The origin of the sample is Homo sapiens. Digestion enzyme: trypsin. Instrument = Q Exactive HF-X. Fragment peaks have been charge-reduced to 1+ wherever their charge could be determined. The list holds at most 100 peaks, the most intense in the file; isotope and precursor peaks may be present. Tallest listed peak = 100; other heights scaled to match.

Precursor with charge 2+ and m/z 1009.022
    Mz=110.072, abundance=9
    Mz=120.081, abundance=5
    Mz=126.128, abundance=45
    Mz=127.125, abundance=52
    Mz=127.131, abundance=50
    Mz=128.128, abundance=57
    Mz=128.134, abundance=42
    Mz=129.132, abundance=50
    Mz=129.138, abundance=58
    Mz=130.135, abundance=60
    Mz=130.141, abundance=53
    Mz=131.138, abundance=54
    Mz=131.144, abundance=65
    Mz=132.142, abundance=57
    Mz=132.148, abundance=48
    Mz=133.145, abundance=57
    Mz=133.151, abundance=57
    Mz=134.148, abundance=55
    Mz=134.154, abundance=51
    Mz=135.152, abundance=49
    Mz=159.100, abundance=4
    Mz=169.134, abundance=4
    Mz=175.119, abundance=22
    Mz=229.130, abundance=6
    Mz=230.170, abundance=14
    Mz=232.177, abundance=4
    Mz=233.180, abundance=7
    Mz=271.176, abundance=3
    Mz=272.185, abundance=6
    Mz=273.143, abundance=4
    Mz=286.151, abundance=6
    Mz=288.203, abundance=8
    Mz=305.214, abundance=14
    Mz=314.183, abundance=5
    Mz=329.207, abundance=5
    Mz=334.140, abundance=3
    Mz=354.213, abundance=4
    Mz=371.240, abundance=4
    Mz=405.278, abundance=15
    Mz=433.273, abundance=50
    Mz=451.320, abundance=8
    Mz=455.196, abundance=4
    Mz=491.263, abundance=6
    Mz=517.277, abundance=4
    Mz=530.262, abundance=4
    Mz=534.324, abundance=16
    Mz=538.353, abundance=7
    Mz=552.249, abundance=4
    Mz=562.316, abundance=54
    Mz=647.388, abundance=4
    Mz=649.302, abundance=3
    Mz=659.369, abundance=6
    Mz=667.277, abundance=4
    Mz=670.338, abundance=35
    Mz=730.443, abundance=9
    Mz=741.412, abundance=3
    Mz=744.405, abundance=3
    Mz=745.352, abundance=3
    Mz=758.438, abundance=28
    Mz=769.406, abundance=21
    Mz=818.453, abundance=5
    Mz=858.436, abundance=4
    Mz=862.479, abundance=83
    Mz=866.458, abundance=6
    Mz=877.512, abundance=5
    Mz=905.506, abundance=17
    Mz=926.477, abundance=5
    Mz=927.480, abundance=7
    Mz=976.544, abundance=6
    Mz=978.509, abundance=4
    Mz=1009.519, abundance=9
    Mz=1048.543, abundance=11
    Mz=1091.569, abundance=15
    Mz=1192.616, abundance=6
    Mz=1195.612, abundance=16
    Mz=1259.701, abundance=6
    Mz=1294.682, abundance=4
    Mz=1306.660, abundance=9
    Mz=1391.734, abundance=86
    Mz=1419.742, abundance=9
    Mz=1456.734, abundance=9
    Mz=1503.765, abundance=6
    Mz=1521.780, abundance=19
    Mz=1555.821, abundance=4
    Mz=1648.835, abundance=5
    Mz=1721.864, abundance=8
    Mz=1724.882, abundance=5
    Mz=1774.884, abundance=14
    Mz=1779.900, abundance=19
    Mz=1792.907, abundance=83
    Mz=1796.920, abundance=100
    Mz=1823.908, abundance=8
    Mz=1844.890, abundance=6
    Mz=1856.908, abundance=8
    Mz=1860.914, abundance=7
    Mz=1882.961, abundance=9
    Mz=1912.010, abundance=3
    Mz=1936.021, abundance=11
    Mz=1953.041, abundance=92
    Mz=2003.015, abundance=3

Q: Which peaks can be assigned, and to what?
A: y1 +R (175.119), y2 +L (288.203), y7 (926.477), b1 +[TMTpro]-Q (433.273), b2 +E (562.316), b3 +P (659.369), b4 +V (758.438), b5 +F (905.506), b6 +A (976.544), b7 +D (1091.569), b8 +T (1192.616), b9 +N (1306.660), b10 +I (1419.742), y2-NH3 (271.176), y3-CH4SO (371.240), y5-CH4SO (647.388), y7-CH4SO (862.479), y9-CH4SO (1048.543), y10-CH4SO (1195.612), y11-CH4SO (1294.682), y12-CH4SO (1391.734), b4-NH3 (741.412), a1 (405.278), a2 (534.324), a4 (730.443), a5 (877.512), internal FAD (334.140), internal PVFAD (530.262), imm(F) (120.081), cleaved tag (305.214), reporter (126.128), reporter (127.125), reporter (127.131), reporter (128.128), reporter (128.134), reporter (129.132), reporter (129.138), reporter (130.135), reporter (130.141), reporter (131.138), reporter (131.144), reporter (132.142), reporter (132.148), reporter (133.145), reporter (133.151), reporter (134.148), reporter (134.154), reporter (135.152)

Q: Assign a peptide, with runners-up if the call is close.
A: [TMTpro]-QEPVFADTNIYM[Oxidation]LR
Chance of being right: 99%

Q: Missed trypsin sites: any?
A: It has none.

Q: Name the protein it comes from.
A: Histone-lysine N-methyltransferase SMYD1 (SMYD1, Q8NB12), residues 339 to 352.